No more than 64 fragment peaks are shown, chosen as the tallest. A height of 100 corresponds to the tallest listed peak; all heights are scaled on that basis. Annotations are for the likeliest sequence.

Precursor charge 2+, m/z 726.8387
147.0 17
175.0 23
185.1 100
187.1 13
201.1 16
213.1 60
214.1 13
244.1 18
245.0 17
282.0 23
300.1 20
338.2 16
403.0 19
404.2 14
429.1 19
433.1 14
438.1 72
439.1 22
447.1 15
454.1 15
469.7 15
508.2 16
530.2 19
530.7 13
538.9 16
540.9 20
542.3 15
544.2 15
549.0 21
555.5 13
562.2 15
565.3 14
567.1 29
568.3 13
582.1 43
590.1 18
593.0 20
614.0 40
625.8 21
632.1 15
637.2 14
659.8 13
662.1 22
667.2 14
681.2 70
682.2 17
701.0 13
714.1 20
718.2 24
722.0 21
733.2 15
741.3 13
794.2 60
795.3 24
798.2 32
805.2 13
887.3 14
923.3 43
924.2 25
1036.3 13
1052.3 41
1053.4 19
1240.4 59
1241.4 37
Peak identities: 147.0 = y1 +K, 438.1 = y3 +C[+57.0215]M, 567.1 = y4 +E, 681.2 = y5 +N, 794.2 = y6 +I, 923.3 = y7 +E, 1052.3 = y8 +E, 1240.4 = y10 +ST, 213.1 = b2 +VL, 300.1 = b3 +S, 530.2 = b5 +TE, 282.0 = b3-H2O, 185.1 = a2, 439.1 = y3 13C, 682.2 = y5 13C, 795.3 = y6 13C, 924.2 = y7 13C, 1053.4 = y8 13C, 1241.4 = y10 13C
Top candidate: VLSTEEINEC[+57.0215]MK
Probability correct: 99%
Formula: C59H101N15O23S2 | Calculated monoisotopic mass: 1451.6636 Da | Explained intensity: 49% | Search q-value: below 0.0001 | Protein's organism: Trichodesmium erythraeum | Measured neutral mass: 1451.663 Da

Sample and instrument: Sample species: Trichodesmium erythraeum IMS101. Recorded for this sample: strain: IMS101. Protein cleavage by trypsin. These spectra were measured on Orbitrap Fusion. MS2 resolution: low (0.5 m/z tolerance).